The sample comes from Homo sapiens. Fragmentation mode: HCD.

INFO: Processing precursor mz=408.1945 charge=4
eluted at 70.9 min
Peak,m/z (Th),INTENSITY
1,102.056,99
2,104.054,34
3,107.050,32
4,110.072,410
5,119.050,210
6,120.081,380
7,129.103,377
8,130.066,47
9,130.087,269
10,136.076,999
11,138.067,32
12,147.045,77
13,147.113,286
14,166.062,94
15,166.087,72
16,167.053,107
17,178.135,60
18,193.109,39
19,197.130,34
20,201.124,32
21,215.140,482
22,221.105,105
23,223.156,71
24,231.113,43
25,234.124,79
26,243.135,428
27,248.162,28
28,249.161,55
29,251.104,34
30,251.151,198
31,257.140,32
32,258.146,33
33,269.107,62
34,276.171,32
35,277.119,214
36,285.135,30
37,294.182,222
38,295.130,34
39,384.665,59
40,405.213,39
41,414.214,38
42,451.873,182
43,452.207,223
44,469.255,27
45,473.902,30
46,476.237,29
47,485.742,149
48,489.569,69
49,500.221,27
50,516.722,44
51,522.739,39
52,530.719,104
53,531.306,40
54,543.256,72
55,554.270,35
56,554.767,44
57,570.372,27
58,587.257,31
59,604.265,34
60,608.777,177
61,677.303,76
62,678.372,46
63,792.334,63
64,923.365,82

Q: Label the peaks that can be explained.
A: y1+ (147.113), y2+ (294.182), y8++ (485.742), y9++ (543.256), y10++ (608.777), y11++ (677.303), y11+++ (451.873), y12+++ (489.569), b3+ (414.214), b9++ (522.739), b10++ (604.265), y1-H2O+ (129.103), y1-NH3+ (130.087), y2-H2O+ (276.171), y3-H2O+ (405.213), y4-NH3++ (285.135), a2+ (249.161), int. LH-CO (223.156), int. LH (251.151), int. HM (269.107), int. EF (277.119), E immonium (102.056), M immonium (104.054), H immonium (110.072), F immonium (120.081), Y immonium (136.076), y11+++ M+1 (452.207)

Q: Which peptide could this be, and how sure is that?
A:
#1 YLHMDGRGNYEFK, 0.99

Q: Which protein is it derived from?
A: ATP-binding cassette sub-family D member 3 (ABCD3, P28288), residues 636 to 648.

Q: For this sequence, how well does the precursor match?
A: We calculate m/z 408.1924, so the error is +5.1 ppm.

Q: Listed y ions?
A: y1, y2, y8, y9, y10, y11 and y12.

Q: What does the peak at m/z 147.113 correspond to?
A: The signal at m/z 147.113 corresponds to y1+, namely the last residue (K), charge 1+.